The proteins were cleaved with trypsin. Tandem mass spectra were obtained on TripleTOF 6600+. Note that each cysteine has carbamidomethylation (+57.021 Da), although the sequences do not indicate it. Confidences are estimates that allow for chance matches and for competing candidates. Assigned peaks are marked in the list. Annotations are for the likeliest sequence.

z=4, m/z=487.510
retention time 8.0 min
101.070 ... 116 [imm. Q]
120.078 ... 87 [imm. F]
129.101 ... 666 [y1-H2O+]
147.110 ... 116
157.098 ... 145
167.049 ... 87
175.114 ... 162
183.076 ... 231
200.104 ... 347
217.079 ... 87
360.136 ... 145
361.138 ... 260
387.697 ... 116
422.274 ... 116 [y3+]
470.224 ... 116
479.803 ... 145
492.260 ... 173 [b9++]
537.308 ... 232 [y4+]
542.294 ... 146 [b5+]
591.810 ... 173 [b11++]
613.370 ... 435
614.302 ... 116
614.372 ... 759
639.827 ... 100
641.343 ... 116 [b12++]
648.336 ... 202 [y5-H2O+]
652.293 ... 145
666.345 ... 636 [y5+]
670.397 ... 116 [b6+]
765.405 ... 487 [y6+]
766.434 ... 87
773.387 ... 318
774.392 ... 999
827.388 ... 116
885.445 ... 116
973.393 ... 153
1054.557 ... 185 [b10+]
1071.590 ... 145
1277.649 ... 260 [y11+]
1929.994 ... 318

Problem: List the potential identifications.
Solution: KVNEAKPTDAQVEDFKK
Chance of being right: 99%

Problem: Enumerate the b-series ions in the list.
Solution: b5, b6, b9, b10, b11 and b12.

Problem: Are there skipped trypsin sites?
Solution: 2; cleavage was missed after K1 and K16.

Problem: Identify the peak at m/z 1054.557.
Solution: mz=1054.557; ion=b10+; description=the first 10 residues (KVNEAKPTDA), charge 1+

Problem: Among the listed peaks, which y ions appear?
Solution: y3, y4, y5, y6 and y11.